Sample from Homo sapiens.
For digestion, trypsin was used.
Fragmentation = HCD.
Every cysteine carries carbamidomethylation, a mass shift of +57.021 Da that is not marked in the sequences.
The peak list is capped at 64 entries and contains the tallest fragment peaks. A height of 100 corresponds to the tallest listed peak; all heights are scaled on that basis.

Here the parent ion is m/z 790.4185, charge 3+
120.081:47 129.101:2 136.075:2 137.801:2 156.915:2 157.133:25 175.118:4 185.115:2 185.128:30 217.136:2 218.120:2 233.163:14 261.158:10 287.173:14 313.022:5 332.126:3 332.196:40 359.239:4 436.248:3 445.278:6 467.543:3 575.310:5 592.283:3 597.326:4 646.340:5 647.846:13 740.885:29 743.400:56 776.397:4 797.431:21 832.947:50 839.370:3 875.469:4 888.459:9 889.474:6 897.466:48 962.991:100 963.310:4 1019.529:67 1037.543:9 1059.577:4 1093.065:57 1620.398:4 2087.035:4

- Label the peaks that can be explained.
  120.08: imm F, 157.13: a2, 175.12: y1, 185.13: b2, 233.16: int. LF-CO, 261.16: int. LF, 332.13: int. MEA, 332.20: b3, 359.24: y3, 445.28: b4, 575.31: y5, 597.33: y10++, 647.85: y11++, 740.89: y12++, 743.40: y7, 776.40: b7, 797.43: y13++, 832.95: y14++, 888.46: y15-H2O++, 889.47: b8, 897.47: y15++, 962.99: y16++, 1019.53: y17++, 1037.54: y9, 1093.07: y18++

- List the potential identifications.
  ALFLMEAIWTRFFPASEALR (confidence 0.99)

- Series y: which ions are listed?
  y1, y3, y5, y7, y9, y10, y11, y12, y13, y14, y15, y16, y17 and y18.